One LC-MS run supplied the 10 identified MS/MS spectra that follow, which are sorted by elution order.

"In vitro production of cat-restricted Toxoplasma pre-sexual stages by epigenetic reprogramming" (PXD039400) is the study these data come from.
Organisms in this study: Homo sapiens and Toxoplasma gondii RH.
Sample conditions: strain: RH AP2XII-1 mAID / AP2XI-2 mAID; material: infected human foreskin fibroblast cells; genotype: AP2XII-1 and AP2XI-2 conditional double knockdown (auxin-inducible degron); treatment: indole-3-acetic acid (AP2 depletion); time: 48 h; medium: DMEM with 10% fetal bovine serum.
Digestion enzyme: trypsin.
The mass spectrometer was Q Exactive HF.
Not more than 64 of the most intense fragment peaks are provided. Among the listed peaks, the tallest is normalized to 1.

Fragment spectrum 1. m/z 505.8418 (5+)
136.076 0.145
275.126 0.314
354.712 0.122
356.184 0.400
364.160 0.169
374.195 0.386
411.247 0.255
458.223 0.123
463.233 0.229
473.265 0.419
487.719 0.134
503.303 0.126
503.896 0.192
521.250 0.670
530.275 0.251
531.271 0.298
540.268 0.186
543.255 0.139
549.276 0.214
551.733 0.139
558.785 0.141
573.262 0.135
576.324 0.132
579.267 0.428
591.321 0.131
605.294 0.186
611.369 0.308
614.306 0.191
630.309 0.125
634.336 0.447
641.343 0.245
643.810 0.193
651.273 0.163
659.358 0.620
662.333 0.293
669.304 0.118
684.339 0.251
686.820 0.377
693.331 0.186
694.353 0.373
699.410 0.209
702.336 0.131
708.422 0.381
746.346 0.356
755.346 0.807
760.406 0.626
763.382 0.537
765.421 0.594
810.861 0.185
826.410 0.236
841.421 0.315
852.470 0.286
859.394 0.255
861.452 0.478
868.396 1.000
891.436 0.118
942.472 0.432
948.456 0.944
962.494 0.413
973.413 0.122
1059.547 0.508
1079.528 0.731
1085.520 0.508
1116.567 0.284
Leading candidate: HHVVVSMPEHSAEHGQELGGTMR
Probability: 99%
PTMs: none; Chemical formula: C105H165N35O34S2
Ion assignments:
136.076 0.145 <none>
275.126 0.314 <b2>
354.712 0.122 <none>
356.184 0.400 <b3-18>
364.160 0.169 <PEH internal>
374.195 0.386 <b3>
411.247 0.255 <none>
458.223 0.123 <none>
463.233 0.229 <none>
473.265 0.419 <b4>
487.719 0.134 <none>
503.303 0.126 <none>
503.896 0.192 <y14^3>
521.250 0.670 <y5>
530.275 0.251 <none>
531.271 0.298 <none>
540.268 0.186 <none>
543.255 0.139 <none>
549.276 0.214 <none>
551.733 0.139 <none>
558.785 0.141 <none>
573.262 0.135 <none>
576.324 0.132 <none>
579.267 0.428 <y16^3>
591.321 0.131 <none>
605.294 0.186 <none>
611.369 0.308 <none>
614.306 0.191 <none>
630.309 0.125 <none>
634.336 0.447 <y6>
641.343 0.245 <none>
643.810 0.193 <none>
651.273 0.163 <PEHSAE internal>
659.358 0.620 <b6>
662.333 0.293 <none>
669.304 0.118 <none>
684.339 0.251 <none>
686.820 0.377 <y13^2>
693.331 0.186 <none>
694.353 0.373 <none>
699.410 0.209 <none>
702.336 0.131 <none>
708.422 0.381 <none>
746.346 0.356 <y7-17>
755.346 0.807 <y14^2>
760.406 0.626 <none>
763.382 0.537 <y7>
765.421 0.594 <none>
810.861 0.185 <y15-18^2>
826.410 0.236 <none>
841.421 0.315 <none>
852.470 0.286 <none>
859.394 0.255 <y16-18^2>
861.452 0.478 <none>
868.396 1.000 <y16^2>
891.436 0.118 <y8>
942.472 0.432 <none>
948.456 0.944 <y9>
962.494 0.413 <none>
973.413 0.122 <none>
1059.547 0.508 <none>
1079.528 0.731 <none>
1085.520 0.508 <y10>
1116.567 0.284 <none>

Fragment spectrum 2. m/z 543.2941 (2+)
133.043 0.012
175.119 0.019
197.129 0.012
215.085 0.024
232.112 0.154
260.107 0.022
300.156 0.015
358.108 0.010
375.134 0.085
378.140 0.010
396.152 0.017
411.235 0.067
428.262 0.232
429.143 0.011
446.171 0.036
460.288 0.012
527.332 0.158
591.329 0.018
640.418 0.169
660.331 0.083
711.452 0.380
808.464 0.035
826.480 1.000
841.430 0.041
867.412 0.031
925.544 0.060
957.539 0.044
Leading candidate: C(cam)VDALVPVGR
Probability: 99%
PTMs: carbamidomethylation on C1; Chemical formula: C46H80N14O14S
Ion assignments:
133.043 0.012 <a1>
175.119 0.019 <y1>
197.129 0.012 <VP internal>
215.085 0.024 <none>
232.112 0.154 <a2>
260.107 0.022 <b2>
300.156 0.015 <DAL internal>
358.108 0.010 <none>
375.134 0.085 <b3>
378.140 0.010 <none>
396.152 0.017 <none>
411.235 0.067 <y4-17>
428.262 0.232 <y4>
429.143 0.011 <none>
446.171 0.036 <b4>
460.288 0.012 <none>
527.332 0.158 <y5>
591.329 0.018 <none>
640.418 0.169 <y6>
660.331 0.083 <none>
711.452 0.380 <y7>
808.464 0.035 <y8-18>
826.480 1.000 <y8>
841.430 0.041 <none>
867.412 0.031 <none>
925.544 0.060 <y9>
957.539 0.044 <none>

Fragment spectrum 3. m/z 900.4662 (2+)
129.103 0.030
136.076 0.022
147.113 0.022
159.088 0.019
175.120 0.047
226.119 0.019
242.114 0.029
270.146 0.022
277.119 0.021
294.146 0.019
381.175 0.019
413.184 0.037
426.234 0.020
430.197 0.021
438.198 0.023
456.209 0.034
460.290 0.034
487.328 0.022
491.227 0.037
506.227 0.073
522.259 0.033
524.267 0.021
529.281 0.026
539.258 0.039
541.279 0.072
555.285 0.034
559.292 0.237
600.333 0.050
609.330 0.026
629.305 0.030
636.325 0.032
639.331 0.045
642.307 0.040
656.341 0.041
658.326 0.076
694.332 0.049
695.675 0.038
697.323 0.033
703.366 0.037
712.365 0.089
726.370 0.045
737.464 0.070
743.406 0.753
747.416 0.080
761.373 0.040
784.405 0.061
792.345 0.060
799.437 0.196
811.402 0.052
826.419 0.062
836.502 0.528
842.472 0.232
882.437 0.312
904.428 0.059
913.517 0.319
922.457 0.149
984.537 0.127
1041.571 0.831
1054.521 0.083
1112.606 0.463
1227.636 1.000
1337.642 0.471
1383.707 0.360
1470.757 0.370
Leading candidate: ETVSGVDAGAAVPGELATR
Probability: 99%
PTMs: none; Chemical formula: C75H126N22O29
Ion assignments:
129.103 0.030 <none>
136.076 0.022 <none>
147.113 0.022 <none>
159.088 0.019 <none>
175.120 0.047 <y1>
226.119 0.019 <none>
242.114 0.029 <none>
270.146 0.022 <none>
277.119 0.021 <none>
294.146 0.019 <none>
381.175 0.019 <none>
413.184 0.037 <none>
426.234 0.020 <none>
430.197 0.021 <none>
438.198 0.023 <none>
456.209 0.034 <b5-18>
460.290 0.034 <y4>
487.328 0.022 <none>
491.227 0.037 <none>
506.227 0.073 <none>
522.259 0.033 <none>
524.267 0.021 <none>
529.281 0.026 <none>
539.258 0.039 <none>
541.279 0.072 <none>
555.285 0.034 <b6-18>
559.292 0.237 <none>
600.333 0.050 <none>
609.330 0.026 <none>
629.305 0.030 <none>
636.325 0.032 <none>
639.331 0.045 <none>
642.307 0.040 <none>
656.341 0.041 <none>
658.326 0.076 <none>
694.332 0.049 <none>
695.675 0.038 <none>
697.323 0.033 <none>
703.366 0.037 <none>
712.365 0.089 <none>
726.370 0.045 <y7-17>
737.464 0.070 <none>
743.406 0.753 <y7>
747.416 0.080 <none>
761.373 0.040 <none>
784.405 0.061 <none>
792.345 0.060 <none>
799.437 0.196 <none>
811.402 0.052 <none>
826.419 0.062 <none>
836.502 0.528 <none>
842.472 0.232 <y8>
882.437 0.312 <none>
904.428 0.059 <none>
913.517 0.319 <y9>
922.457 0.149 <none>
984.537 0.127 <y10>
1041.571 0.831 <y11>
1054.521 0.083 <none>
1112.606 0.463 <y12>
1227.636 1.000 <y13>
1337.642 0.471 <none>
1383.707 0.360 <y15>
1470.757 0.370 <y16>

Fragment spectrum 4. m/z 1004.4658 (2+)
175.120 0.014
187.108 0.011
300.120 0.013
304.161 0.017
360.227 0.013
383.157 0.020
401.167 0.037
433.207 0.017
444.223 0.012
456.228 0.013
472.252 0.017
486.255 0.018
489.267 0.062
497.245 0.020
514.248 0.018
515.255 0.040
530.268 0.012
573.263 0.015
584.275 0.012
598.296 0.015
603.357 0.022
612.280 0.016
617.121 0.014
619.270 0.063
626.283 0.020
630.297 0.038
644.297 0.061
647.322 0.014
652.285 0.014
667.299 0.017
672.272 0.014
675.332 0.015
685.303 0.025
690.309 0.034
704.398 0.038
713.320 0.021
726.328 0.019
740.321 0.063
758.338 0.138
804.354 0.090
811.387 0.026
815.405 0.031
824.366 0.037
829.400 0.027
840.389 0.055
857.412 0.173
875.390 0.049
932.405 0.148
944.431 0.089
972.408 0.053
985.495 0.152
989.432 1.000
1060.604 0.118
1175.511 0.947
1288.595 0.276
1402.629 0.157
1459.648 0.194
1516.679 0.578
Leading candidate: SVGTFGGNLWGGANAGEEER
Probability: 99%
PTMs: none; Chemical formula: C85H126N26O31
Ion assignments:
175.120 0.014 <y1>
187.108 0.011 <b2>
300.120 0.013 <none>
304.161 0.017 <y2>
360.227 0.013 <none>
383.157 0.020 <none>
401.167 0.037 <none>
433.207 0.017 <y3>
444.223 0.012 <none>
456.228 0.013 <none>
472.252 0.017 <none>
486.255 0.018 <none>
489.267 0.062 <none>
497.245 0.020 <none>
514.248 0.018 <none>
515.255 0.040 <none>
530.268 0.012 <none>
573.263 0.015 <none>
584.275 0.012 <none>
598.296 0.015 <none>
603.357 0.022 <none>
612.280 0.016 <none>
617.121 0.014 <none>
619.270 0.063 <y5>
626.283 0.020 <none>
630.297 0.038 <none>
644.297 0.061 <none>
647.322 0.014 <none>
652.285 0.014 <none>
667.299 0.017 <none>
672.272 0.014 <none>
675.332 0.015 <none>
685.303 0.025 <none>
690.309 0.034 <y6>
704.398 0.038 <none>
713.320 0.021 <none>
726.328 0.019 <none>
740.321 0.063 <none>
758.338 0.138 <none>
804.354 0.090 <y7>
811.387 0.026 <none>
815.405 0.031 <b9-18>
824.366 0.037 <none>
829.400 0.027 <none>
840.389 0.055 <none>
857.412 0.173 <none>
875.390 0.049 <y8>
932.405 0.148 <y9>
944.431 0.089 <none>
972.408 0.053 <y10-17>
985.495 0.152 <none>
989.432 1.000 <y10>
1060.604 0.118 <none>
1175.511 0.947 <y11>
1288.595 0.276 <y12>
1402.629 0.157 <y13>
1459.648 0.194 <y14>
1516.679 0.578 <y15>

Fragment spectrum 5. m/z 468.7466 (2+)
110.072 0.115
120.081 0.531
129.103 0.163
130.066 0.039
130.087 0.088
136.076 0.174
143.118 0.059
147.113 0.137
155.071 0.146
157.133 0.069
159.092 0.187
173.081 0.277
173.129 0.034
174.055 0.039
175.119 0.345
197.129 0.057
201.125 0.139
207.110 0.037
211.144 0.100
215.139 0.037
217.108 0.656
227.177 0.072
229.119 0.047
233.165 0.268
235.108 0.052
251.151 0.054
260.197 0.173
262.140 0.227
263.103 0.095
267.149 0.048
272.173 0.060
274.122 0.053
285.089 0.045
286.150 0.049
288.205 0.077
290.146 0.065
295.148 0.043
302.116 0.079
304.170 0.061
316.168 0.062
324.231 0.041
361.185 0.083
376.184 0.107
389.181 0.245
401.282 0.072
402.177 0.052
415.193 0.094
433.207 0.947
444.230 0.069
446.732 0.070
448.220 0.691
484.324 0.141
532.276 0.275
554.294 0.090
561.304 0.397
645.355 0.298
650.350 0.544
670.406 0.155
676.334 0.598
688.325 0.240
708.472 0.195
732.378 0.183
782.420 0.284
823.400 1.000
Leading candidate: IFDIWDK
Probability: 99%
PTMs: none; Chemical formula: C46H65N9O12
Ion assignments:
110.072 0.115 <none>
120.081 0.531 <imm F>
129.103 0.163 <y1-18>
130.066 0.039 <none>
130.087 0.088 <y1-17>
136.076 0.174 <none>
143.118 0.059 <none>
147.113 0.137 <y1>
155.071 0.146 <none>
157.133 0.069 <none>
159.092 0.187 <imm W>
173.081 0.277 <none>
173.129 0.034 <none>
174.055 0.039 <none>
175.119 0.345 <none>
197.129 0.057 <none>
201.125 0.139 <none>
207.110 0.037 <none>
211.144 0.100 <none>
215.139 0.037 <none>
217.108 0.656 <none>
227.177 0.072 <none>
229.119 0.047 <none>
233.165 0.268 <a2>
235.108 0.052 <none>
251.151 0.054 <none>
260.197 0.173 <none>
262.140 0.227 <y2>
263.103 0.095 <none>
267.149 0.048 <none>
272.173 0.060 <none>
274.122 0.053 <none>
285.089 0.045 <none>
286.150 0.049 <none>
288.205 0.077 <none>
290.146 0.065 <none>
295.148 0.043 <none>
302.116 0.079 <none>
304.170 0.061 <none>
316.168 0.062 <none>
324.231 0.041 <none>
361.185 0.083 <none>
376.184 0.107 <b3>
389.181 0.245 <none>
401.282 0.072 <none>
402.177 0.052 <none>
415.193 0.094 <none>
433.207 0.947 <none>
444.230 0.069 <none>
446.732 0.070 <none>
448.220 0.691 <y3>
484.324 0.141 <none>
532.276 0.275 <none>
554.294 0.090 <none>
561.304 0.397 <y4>
645.355 0.298 <none>
650.350 0.544 <none>
670.406 0.155 <none>
676.334 0.598 <y5>
688.325 0.240 <none>
708.472 0.195 <none>
732.378 0.183 <none>
782.420 0.284 <none>
823.400 1.000 <y6>

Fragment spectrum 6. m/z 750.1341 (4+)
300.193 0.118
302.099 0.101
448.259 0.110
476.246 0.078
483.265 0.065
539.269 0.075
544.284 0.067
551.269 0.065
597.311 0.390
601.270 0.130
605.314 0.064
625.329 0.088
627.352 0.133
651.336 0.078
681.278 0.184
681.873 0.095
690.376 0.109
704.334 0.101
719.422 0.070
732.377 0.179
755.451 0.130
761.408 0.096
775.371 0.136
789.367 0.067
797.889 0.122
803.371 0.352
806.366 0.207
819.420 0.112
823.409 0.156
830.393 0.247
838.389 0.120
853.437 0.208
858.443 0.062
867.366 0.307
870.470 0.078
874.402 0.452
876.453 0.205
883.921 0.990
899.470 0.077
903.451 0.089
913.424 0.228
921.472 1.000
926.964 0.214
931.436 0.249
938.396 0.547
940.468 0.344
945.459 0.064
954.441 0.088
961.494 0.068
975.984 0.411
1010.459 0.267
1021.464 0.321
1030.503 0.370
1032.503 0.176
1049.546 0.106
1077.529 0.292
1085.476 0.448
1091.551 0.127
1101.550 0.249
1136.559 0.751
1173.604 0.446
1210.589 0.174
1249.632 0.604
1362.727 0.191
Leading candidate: ITKPWTTDTTFDDIILSQPSKEDFAK
Probability: 90%
PTMs: none; Chemical formula: C136H209N31O45
Ion assignments:
300.193 0.118 <none>
302.099 0.101 <none>
448.259 0.110 <none>
476.246 0.078 <none>
483.265 0.065 <none>
539.269 0.075 <none>
544.284 0.067 <none>
551.269 0.065 <none>
597.311 0.390 <none>
601.270 0.130 <none>
605.314 0.064 <none>
625.329 0.088 <y11^2>
627.352 0.133 <none>
651.336 0.078 <none>
681.278 0.184 <none>
681.873 0.095 <y12^2>
690.376 0.109 <none>
704.334 0.101 <b12^2>
719.422 0.070 <none>
732.377 0.179 <none>
755.451 0.130 <none>
761.408 0.096 <none>
775.371 0.136 <none>
789.367 0.067 <none>
797.889 0.122 <none>
803.371 0.352 <none>
806.366 0.207 <none>
819.420 0.112 <none>
823.409 0.156 <none>
830.393 0.247 <none>
838.389 0.120 <none>
853.437 0.208 <y15^2>
858.443 0.062 <none>
867.366 0.307 <none>
870.470 0.078 <none>
874.402 0.452 <none>
876.453 0.205 <none>
883.921 0.990 <none>
899.470 0.077 <none>
903.451 0.089 <y8-18>
913.424 0.228 <none>
921.472 1.000 <y8>
926.964 0.214 <y16^2>
931.436 0.249 <none>
938.396 0.547 <none>
940.468 0.344 <none>
945.459 0.064 <none>
954.441 0.088 <none>
961.494 0.068 <none>
975.984 0.411 <none>
1010.459 0.267 <none>
1021.464 0.321 <none>
1030.503 0.370 <b18-17^2>
1032.503 0.176 <y9-17>
1049.546 0.106 <y9>
1077.529 0.292 <none>
1085.476 0.448 <none>
1091.551 0.127 <none>
1101.550 0.249 <none>
1136.559 0.751 <y10>
1173.604 0.446 <none>
1210.589 0.174 <none>
1249.632 0.604 <y11>
1362.727 0.191 <y12>
Probably co-isolated: GEDLFAWMM(ox)NNR [z=2] - b3 302.099, y5 681.278, y6 867.366, y7 938.396

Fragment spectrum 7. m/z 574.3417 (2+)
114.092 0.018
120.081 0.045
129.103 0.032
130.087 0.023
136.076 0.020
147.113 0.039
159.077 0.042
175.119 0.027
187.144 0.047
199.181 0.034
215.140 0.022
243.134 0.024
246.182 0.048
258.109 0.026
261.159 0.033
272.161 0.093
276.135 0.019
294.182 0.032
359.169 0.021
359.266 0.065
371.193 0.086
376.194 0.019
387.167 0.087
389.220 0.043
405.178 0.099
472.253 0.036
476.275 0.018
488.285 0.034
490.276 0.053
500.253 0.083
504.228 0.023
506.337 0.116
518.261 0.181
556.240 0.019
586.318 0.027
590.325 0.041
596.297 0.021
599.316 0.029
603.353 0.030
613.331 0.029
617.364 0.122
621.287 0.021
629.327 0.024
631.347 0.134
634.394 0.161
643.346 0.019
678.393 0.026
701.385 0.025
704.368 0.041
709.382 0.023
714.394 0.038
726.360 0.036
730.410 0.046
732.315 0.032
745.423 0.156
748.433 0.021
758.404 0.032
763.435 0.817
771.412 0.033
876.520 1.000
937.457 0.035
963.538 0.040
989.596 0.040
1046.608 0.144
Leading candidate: TGLLEQFLVK
Probability: 99%
PTMs: none; Chemical formula: C54H90N12O15
Ion assignments:
114.092 0.018 <none>
120.081 0.045 <imm F>
129.103 0.032 <y1-18>
130.087 0.023 <y1-17>
136.076 0.020 <none>
147.113 0.039 <y1>
159.077 0.042 <b2>
175.119 0.027 <none>
187.144 0.047 <none>
199.181 0.034 <none>
215.140 0.022 <LE-28 internal>
243.134 0.024 <LE internal>
246.182 0.048 <y2>
258.109 0.026 <EQ internal>
261.159 0.033 <FL internal>
272.161 0.093 <b3>
276.135 0.019 <QF internal>
294.182 0.032 <none>
359.169 0.021 <none>
359.266 0.065 <y3>
371.193 0.086 <LEQ internal>
376.194 0.019 <none>
387.167 0.087 <EQF-18 internal>
389.220 0.043 <QFL internal>
405.178 0.099 <EQF internal>
472.253 0.036 <none>
476.275 0.018 <none>
488.285 0.034 <QFLV internal>
490.276 0.053 <none>
500.253 0.083 <none>
504.228 0.023 <none>
506.337 0.116 <y4>
518.261 0.181 <LEQF internal>
556.240 0.019 <none>
586.318 0.027 <none>
590.325 0.041 <none>
596.297 0.021 <none>
599.316 0.029 <none>
603.353 0.030 <none>
613.331 0.029 <none>
617.364 0.122 <y5-17>
621.287 0.021 <none>
629.327 0.024 <none>
631.347 0.134 <none>
634.394 0.161 <y5>
643.346 0.019 <none>
678.393 0.026 <none>
701.385 0.025 <none>
704.368 0.041 <none>
709.382 0.023 <none>
714.394 0.038 <none>
726.360 0.036 <none>
730.410 0.046 <none>
732.315 0.032 <none>
745.423 0.156 <y6-18>
748.433 0.021 <none>
758.404 0.032 <none>
763.435 0.817 <y6>
771.412 0.033 <b7-18>
876.520 1.000 <y7>
937.457 0.035 <none>
963.538 0.040 <none>
989.596 0.040 <y8>
1046.608 0.144 <none>

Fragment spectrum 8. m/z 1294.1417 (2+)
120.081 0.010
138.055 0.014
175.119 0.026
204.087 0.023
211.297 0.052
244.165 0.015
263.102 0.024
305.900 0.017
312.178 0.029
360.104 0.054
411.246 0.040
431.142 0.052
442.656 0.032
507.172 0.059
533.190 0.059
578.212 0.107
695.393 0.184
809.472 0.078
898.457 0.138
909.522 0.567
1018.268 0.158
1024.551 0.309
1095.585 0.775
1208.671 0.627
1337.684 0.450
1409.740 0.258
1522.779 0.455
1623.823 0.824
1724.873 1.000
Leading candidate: FDEDALTATTNAELADTLGNLVHR
Probability: 99%
PTMs: none; Chemical formula: C110H175N31O41
Ion assignments:
120.081 0.010 <imm F>
138.055 0.014 <none>
175.119 0.026 <y1>
204.087 0.023 <none>
211.297 0.052 <none>
244.165 0.015 <none>
263.102 0.024 <b2>
305.900 0.017 <none>
312.178 0.029 <y2>
360.104 0.054 <DED internal>
411.246 0.040 <y3>
431.142 0.052 <DEDA internal>
442.656 0.032 <none>
507.172 0.059 <b4>
533.190 0.059 <none>
578.212 0.107 <b5>
695.393 0.184 <y6>
809.472 0.078 <none>
898.457 0.138 <y17^2>
909.522 0.567 <y8>
1018.268 0.158 <none>
1024.551 0.309 <y9>
1095.585 0.775 <y10>
1208.671 0.627 <y11>
1337.684 0.450 <none>
1409.740 0.258 <none>
1522.779 0.455 <y14>
1623.823 0.824 <y15>
1724.873 1.000 <y16>

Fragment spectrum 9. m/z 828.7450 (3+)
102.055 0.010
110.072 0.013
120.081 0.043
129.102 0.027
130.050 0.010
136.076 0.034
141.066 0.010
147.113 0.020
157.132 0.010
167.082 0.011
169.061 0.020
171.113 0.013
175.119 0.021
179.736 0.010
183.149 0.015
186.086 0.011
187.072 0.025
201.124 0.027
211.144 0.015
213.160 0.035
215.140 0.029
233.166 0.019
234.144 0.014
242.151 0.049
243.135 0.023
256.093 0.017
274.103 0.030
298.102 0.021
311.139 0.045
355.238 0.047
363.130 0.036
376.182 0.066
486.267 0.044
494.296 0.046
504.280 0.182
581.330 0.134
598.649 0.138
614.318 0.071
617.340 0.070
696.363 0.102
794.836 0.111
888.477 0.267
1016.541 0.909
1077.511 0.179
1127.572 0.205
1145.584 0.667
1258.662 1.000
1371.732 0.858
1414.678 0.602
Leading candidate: EGETGDTFYILLEGAAEAIKNDK
Probability: 90%
PTMs: none; Chemical formula: C109H170N26O40
Ion assignments:
102.055 0.010 <a1>
110.072 0.013 <none>
120.081 0.043 <imm F>
129.102 0.027 <y1-18>
130.050 0.010 <none>
136.076 0.034 <imm Y>
141.066 0.010 <none>
147.113 0.020 <y1>
157.132 0.010 <none>
167.082 0.011 <none>
169.061 0.020 <b2-18>
171.113 0.013 <none>
175.119 0.021 <none>
179.736 0.010 <none>
183.149 0.015 <none>
186.086 0.011 <none>
187.072 0.025 <b2>
201.124 0.027 <none>
211.144 0.015 <none>
213.160 0.035 <none>
215.140 0.029 <LE-28 internal>
233.166 0.019 <none>
234.144 0.014 <none>
242.151 0.049 <none>
243.135 0.023 <LE internal>
256.093 0.017 <TGD-18 internal>
274.103 0.030 <TGD internal>
298.102 0.021 <b3-18>
311.139 0.045 <FY internal>
355.238 0.047 <none>
363.130 0.036 <none>
376.182 0.066 <y3>
486.267 0.044 <y4-18>
494.296 0.046 <none>
504.280 0.182 <y4>
581.330 0.134 <none>
598.649 0.138 <none>
614.318 0.071 <none>
617.340 0.070 <none>
696.363 0.102 <none>
794.836 0.111 <none>
888.477 0.267 <y8>
1016.541 0.909 <y10>
1077.511 0.179 <none>
1127.572 0.205 <y11-18>
1145.584 0.667 <y11>
1258.662 1.000 <y12>
1371.732 0.858 <none>
1414.678 0.602 <none>

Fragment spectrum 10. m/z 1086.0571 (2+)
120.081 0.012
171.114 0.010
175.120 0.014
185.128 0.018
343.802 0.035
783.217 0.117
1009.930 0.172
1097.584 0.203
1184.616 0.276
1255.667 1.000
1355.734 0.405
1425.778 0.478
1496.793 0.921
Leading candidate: SSAGSDAVAAVASTVESFVFLR
Probability: 90%
PTMs: none; Chemical formula: C95H151N25O33
Ion assignments:
120.081 0.012 <imm F>
171.114 0.010 <none>
175.120 0.014 <y1>
185.128 0.018 <none>
343.802 0.035 <none>
783.217 0.117 <none>
1009.930 0.172 <none>
1097.584 0.203 <y9>
1184.616 0.276 <y10>
1255.667 1.000 <y11>
1355.734 0.405 <none>
1425.778 0.478 <y13>
1496.793 0.921 <y14>